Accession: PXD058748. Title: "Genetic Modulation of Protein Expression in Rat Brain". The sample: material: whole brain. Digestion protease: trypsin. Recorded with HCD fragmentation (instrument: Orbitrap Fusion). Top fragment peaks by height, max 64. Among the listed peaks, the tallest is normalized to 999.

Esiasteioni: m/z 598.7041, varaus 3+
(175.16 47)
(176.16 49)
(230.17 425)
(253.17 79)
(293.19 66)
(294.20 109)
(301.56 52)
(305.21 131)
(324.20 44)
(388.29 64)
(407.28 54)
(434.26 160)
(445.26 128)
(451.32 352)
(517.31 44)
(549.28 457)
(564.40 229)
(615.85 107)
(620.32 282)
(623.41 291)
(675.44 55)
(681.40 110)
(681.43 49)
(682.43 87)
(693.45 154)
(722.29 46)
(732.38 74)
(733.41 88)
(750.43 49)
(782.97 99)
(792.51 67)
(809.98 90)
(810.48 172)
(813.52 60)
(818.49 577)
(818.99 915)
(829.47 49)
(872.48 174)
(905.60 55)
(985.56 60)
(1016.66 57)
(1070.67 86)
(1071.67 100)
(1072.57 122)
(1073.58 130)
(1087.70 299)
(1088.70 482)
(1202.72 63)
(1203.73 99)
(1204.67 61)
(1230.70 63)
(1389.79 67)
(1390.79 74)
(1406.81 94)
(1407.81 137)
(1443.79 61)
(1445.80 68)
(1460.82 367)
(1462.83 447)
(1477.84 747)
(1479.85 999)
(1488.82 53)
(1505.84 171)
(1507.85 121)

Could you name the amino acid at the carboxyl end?
Lysine, symbol K.

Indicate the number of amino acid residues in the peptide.
Residue count: 10.

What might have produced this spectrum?
[TMTpro]-EDALRLVELK[TMTpro]
Estimated probability: 0.99

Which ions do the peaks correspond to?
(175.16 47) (?)
(176.16 49) (?)
(230.17 425) (?)
(253.17 79) (?)
(293.19 66) (?)
(294.20 109) (?)
(301.56 52) (?)
(305.21 131) (intact tag)
(324.20 44) (?)
(388.29 64) (?)
(407.28 54) (?)
(434.26 160) (b1)
(445.26 128) (b5 2+)
(451.32 352) (y1)
(517.31 44) (?)
(549.28 457) (b2)
(564.40 229) (y2)
(615.85 107) (b8 2+)
(620.32 282) (b3)
(623.41 291) (y8 2+)
(675.44 55) (y3-H2O)
(681.40 110) (?)
(681.43 49) (?)
(682.43 87) (?)
(693.45 154) (y3)
(722.29 46) (?)
(732.38 74) (?)
(733.41 88) (b4)
(750.43 49) (?)
(782.97 99) (?)
(792.51 67) (y4)
(809.98 90) (?)
(810.48 172) (?)
(813.52 60) (?)
(818.49 577) (?)
(818.99 915) (?)
(829.47 49) (?)
(872.48 174) (b5-NH3)
(905.60 55) (y5)
(985.56 60) (b6-NH3)
(1016.66 57) (?)
(1070.67 86) (?)
(1071.67 100) (?)
(1072.57 122) (?)
(1073.58 130) (?)
(1087.70 299) (?)
(1088.70 482) (?)
(1202.72 63) (?)
(1203.73 99) (?)
(1204.67 61) (?)
(1230.70 63) (b8)
(1389.79 67) (?)
(1390.79 74) (?)
(1406.81 94) (?)
(1407.81 137) (?)
(1443.79 61) (?)
(1445.80 68) (?)
(1460.82 367) (?)
(1462.83 447) (?)
(1477.84 747) (?)
(1479.85 999) (?)
(1488.82 53) (?)
(1505.84 171) (?)
(1507.85 121) (?)